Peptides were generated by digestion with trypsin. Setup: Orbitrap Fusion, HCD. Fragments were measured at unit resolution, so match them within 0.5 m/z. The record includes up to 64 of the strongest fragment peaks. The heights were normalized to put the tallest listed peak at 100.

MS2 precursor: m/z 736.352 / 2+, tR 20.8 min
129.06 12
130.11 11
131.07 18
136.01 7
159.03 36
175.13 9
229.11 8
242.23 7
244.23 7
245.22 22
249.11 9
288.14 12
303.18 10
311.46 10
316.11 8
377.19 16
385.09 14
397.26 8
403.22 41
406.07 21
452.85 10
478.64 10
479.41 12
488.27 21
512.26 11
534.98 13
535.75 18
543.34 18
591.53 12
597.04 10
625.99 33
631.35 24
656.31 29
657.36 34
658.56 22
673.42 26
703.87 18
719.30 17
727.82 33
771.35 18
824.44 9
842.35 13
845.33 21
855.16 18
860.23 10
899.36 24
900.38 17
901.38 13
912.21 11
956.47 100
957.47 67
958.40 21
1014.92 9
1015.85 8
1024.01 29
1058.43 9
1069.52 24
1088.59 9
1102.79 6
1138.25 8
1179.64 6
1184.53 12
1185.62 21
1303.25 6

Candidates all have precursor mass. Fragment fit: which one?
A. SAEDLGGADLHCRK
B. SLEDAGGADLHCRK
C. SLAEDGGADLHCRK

Which one? A, SAEDLGGADLHCRK.

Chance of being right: 0.99
Fragment annotation:
- 129.06: y1-H2O
- 131.07: a2
- 159.03: b2
- 288.14: b3
- 303.18: y2
- 385.09: b4-H2O
- 403.22: b4
- 406.07: y3
- 478.64: y9 2+
- 488.27: a5
- 543.34: y4
- 656.31: y5
- 657.36: y12 2+
- 771.35: y6
- 842.35: y7
- 899.36: y8
- 900.38: y8 13C
- 956.47: y9
- 957.47: y9 13C
- 1069.52: y10
- 1184.53: y11